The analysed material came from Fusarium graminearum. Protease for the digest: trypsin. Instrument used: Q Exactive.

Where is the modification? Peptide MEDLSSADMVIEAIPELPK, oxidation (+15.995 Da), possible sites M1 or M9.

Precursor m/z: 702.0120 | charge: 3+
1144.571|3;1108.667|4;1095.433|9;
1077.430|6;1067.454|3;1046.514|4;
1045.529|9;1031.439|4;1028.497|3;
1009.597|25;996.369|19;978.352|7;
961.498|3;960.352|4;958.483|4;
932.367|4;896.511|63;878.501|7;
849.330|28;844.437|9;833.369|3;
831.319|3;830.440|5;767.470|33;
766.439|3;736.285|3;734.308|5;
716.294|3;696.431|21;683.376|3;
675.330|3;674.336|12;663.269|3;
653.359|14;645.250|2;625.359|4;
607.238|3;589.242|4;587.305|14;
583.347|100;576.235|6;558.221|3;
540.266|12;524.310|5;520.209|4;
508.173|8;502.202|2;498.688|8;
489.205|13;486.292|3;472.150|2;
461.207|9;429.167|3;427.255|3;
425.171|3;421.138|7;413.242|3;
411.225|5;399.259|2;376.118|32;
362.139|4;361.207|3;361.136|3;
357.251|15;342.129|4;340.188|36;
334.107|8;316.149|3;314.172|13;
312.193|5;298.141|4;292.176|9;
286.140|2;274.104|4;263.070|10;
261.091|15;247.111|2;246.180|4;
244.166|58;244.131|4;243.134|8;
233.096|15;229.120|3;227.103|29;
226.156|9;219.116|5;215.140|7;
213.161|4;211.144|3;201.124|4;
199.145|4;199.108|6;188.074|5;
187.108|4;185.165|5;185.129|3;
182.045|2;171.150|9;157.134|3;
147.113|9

Ion(s) b2 at 261.091, b3 at 376.118 and b8 at 849.330: match for M9, no match for M1. The site is M9, that is, MEDLSSADM(ox)VIEAIPELPK.

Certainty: near certain, 99%
Labelled peaks: 583.347 = y5 | 896.511 = y8 | 244.166 = y2 | 340.188 = int IPE | 767.470 = y7 | 376.118 = b3 | 227.103 = int PE | 849.330 = b8 | 1009.597 = y9 | 696.431 = y6 | 996.369 = b9 | 261.091 = b2 | 357.251 = y3 | 233.096 = a2 | 489.205 = b4 | 314.172 = int IEA | 263.070 = int DM(ox) | 1095.433 = b10 | 461.207 = a4 | 226.156 = y2-H2O | 147.113 = y1 | 292.176 = y5^2+ | 334.107 = int ADM(ox) | 243.134 = int IE | 978.352 = b9-H2O | 215.140 = int IE-CO | 878.501 = y8-H2O | 421.138 = int SADM(ox) | 1077.430 = b10-H2O | 199.108 = int PE-CO | 576.235 = b5 | 734.308 = b7 | 185.165 = int VI-CO | 411.225 = int EAIP | 219.116 = int M(ox)V-CO | 201.124 = int LS | 274.104 = int SAD | 1031.439 = b10-CH4SO | 362.139 = int DM(ox)V | 213.161 = int VI | 1108.667 = y10 | 298.141 = int DLS-H2O | 932.367 = b9-CH4SO | 831.319 = b8-H2O | 413.242 = int VIEA | 229.120 = int DL | 716.294 = b7-H2O | 361.136 = int SSAD | 558.221 = b5-H2O | 663.269 = b6 | 427.255 = int IEAI | 211.144 = int IP | 185.129 = int AI | 157.134 = int AI-CO | 316.149 = int DLS | 486.292 = y4 | 645.250 = b6-H2O | 247.111 = int M(ox)V